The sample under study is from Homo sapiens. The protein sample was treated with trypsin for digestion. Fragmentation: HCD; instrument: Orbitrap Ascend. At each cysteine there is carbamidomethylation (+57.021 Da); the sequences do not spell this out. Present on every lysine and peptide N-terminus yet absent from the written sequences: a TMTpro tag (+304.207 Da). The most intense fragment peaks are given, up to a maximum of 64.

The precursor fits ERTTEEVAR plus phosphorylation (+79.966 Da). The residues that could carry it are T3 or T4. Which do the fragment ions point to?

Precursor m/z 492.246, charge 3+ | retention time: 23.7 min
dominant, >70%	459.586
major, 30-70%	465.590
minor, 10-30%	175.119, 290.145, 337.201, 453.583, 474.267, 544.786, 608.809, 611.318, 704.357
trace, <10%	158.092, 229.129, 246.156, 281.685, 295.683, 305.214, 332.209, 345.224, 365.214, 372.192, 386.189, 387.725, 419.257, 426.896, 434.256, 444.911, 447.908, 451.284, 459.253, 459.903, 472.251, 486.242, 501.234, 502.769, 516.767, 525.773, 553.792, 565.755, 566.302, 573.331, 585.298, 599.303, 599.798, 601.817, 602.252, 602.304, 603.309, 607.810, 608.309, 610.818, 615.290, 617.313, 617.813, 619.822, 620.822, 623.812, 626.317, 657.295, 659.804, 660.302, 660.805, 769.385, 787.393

Evidence: b3++ at 386.189 and y6+ at 704.357. Fits T3. Does not fit T4. site: T3 | peptide: ERT[Phospho]TEEVAR.

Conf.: 99%
What each peak is: 175.119 is y1+; 246.156 is y2+; 345.224 is y3+; 474.267 is y4+; 603.309 is y5+; 704.357 is y6+; 434.256 is b1+; 295.683 is b2++; 386.189 is b3++; 501.234 is b5++; 565.755 is b6++; 615.290 is b7++; 158.092 is y1-NH3+; 229.129 is y2-NH3+; 585.298 is y5-H2O+; 787.393 is y7-H3PO4+; 472.251 is y8-H3PO4++; 573.331 is b2-NH3+; 337.201 is b3-H3PO4++; 387.725 is b4-H3PO4++; 516.767 is b6-H3PO4++; 566.302 is b7-H3PO4++; 601.817 is b8-H3PO4++; 459.586 is p-H3PO4+++; 486.242 is p-H2O+++; 305.214 is tag ion